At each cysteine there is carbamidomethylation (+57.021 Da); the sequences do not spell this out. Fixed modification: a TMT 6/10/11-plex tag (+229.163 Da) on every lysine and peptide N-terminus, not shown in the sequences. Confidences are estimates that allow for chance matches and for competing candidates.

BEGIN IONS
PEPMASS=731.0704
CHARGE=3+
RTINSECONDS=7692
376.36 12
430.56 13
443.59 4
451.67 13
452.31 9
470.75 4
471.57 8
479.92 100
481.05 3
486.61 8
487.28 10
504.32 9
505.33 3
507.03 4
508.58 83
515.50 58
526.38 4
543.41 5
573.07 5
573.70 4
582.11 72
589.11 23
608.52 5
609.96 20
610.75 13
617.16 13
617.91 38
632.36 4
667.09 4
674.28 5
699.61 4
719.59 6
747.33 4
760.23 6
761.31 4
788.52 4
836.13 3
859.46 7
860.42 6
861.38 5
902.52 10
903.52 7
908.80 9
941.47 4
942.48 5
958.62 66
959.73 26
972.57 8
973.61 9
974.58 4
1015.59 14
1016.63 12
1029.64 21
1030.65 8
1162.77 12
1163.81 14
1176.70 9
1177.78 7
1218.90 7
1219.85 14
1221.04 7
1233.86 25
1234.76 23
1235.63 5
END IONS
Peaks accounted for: 376.36 [y1], 479.92 [y6 2+], 504.32 [y2], 505.33 [y2 M+1], 508.58 [b7 2+], 515.50 [a3 or y7 2+], 543.41 [b3], 582.11 [b8 2+], 589.11 [y8 2+], 608.52 [b9-H2O 2+], 632.36 [y3], 788.52 [b5], 902.52 [b6], 908.80 [b14 2+], 958.62 [y6], 959.73 [y6 M+1], 1015.59 [b7], 1029.64 [y7], 1030.65 [y7 M+1], 1162.77 [b8], 1176.70 [y8], 1177.78 [y8 M+1], 1233.86 [b9], 1234.76 [b9 M+1]
Candidate: SLLMNNLFAPNDQQK
Probability: 99%
Molecular formula: C91[13C]8H161N23[15N]2O28S
Calculated mass: 2190.1873 Da
Precursor error: +1.0 ppm
From protein: Narbonolide/10-deoxymethynolide synthase PikA1 (PAPYR_8948, A0ABQ8U9J5)
Neutral mass: 2190.189 Da

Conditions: The origin of the sample is Paratrimastix pyriformis. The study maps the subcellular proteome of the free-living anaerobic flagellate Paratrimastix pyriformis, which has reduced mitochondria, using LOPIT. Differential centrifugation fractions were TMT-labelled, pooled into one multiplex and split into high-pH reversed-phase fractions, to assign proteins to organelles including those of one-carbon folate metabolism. Recorded for this sample: material: cells; tmt channels: differential centrifugation subcellular fractions (LOPIT). Protease: trypsin. Precursors were fragmented using CID; instrument: Orbitrap Fusion. Low-resolution MS/MS; allow 0.5 m/z on fragment masses.